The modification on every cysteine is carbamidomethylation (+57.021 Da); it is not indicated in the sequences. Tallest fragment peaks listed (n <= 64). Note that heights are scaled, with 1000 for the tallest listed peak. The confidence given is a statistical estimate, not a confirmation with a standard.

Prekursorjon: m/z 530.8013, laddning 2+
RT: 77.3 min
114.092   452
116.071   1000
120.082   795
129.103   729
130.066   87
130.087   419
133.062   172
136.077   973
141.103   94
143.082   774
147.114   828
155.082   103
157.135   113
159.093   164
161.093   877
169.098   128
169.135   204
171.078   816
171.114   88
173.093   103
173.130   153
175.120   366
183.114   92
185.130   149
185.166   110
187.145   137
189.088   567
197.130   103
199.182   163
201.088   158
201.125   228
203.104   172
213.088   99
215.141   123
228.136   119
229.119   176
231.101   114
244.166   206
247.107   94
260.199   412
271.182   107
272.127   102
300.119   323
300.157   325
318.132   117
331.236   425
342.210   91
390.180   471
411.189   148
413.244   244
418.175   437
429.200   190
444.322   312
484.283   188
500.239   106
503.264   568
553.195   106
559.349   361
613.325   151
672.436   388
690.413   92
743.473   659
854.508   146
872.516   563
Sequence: STEALDIALK (0.99)
Mods: none; Molecular formula: C46H81N11O17; Precursor error: +6.5 ppm
Peak annotations: 129.103 [y1-H2O], 130.087 [y1-NH3], 147.114 [y1], 161.093 [a2], 171.078 [b2-H2O], 189.088 [b2], 260.199 [y2], 300.119 [b3-H2O], 300.157 [internal-ALD], 318.132 [b3], 331.236 [y3], 413.244 [internal-ALDI], 429.200 [internal-EALD], 444.322 [y4], 559.349 [y5], 672.436 [y6], 743.473 [y7], 854.508 [y8-H2O], 872.516 [y8]

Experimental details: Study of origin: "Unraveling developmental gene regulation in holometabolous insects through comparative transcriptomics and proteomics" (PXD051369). Species sampled: Bombyx mori. The sample: material: whole animal; time: egg, freshly laid (white); stage: egg. Digested with trypsin. The peptide ions were fragmented by HCD; the mass spectrometer was Orbitrap Exploris 480.